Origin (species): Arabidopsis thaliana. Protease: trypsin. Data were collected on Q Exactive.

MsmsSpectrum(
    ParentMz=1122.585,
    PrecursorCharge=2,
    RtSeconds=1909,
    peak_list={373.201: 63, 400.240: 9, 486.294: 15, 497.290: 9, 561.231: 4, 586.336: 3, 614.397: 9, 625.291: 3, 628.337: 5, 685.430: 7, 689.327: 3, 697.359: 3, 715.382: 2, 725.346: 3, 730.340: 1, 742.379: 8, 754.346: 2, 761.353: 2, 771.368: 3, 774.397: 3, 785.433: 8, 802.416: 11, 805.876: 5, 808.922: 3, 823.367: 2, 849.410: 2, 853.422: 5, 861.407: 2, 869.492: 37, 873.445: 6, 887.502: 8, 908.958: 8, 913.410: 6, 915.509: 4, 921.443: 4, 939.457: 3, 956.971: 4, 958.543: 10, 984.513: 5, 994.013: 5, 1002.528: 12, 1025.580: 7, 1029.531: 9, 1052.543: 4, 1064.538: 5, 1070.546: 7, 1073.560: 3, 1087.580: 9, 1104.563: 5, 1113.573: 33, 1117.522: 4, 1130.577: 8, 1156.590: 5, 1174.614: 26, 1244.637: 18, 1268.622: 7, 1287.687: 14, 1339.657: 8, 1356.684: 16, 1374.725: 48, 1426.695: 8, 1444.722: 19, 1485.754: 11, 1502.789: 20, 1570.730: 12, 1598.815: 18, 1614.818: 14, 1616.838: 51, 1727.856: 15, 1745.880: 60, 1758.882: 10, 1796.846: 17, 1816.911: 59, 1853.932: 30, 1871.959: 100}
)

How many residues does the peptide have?
A total of 21 residues.

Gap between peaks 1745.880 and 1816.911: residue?
gap=71.031; residue=alanine (A); residue mass=71.037

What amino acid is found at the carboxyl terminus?
K = lysine.

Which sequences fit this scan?
VSAGLAENQSLSEAWSKIPEK, probability 0.99

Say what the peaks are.
486.294 y(4) | 614.397 y(5) | 628.337 b(7) | 725.346 b(8)-NH3 | 742.379 b(8) | 808.922 y(14)++ | 853.422 b(9)-NH3 | 869.492 y(7)-H2O | 873.445 y(15)++ | 887.502 y(7) | 908.958 y(16)++ | 939.457 b(10)-H2O | 958.543 y(8) | 994.013 y(18)++ | 1029.531 y(19)++ | 1052.543 b(11)-H2O | 1064.538 y(20)-NH3++ | 1070.546 b(11) | 1087.580 y(9) | 1113.573 prec-H2O++ | 1156.590 y(10)-H2O | 1174.614 y(10) | 1268.622 b(13)-H2O | 1287.687 y(11) | 1339.657 b(14)-H2O | 1374.725 y(12) | 1485.754 y(13)-NH3 | 1502.789 y(13) | 1598.815 y(14)-H2O | 1616.838 y(14) | 1727.856 y(15)-H2O | 1745.880 y(15) | 1758.882 b(17) | 1816.911 y(16) | 1853.932 b(18)-H2O | 1871.959 b(18)

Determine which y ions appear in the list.
y4, y5, y7, y8, y9, y10, y11, y12, y13, y14, y15, y16, y18 and y19.

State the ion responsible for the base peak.
m/z 1871.959, ion b(18), the first 18 residues (VSAGLAENQSLSEAWSKI), charge 1+.

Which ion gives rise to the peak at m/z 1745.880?
You are looking at y(15) at m/z 1745.880, which corresponds to the last 15 residues (ENQSLSEAWSKIPEK), charge 1+.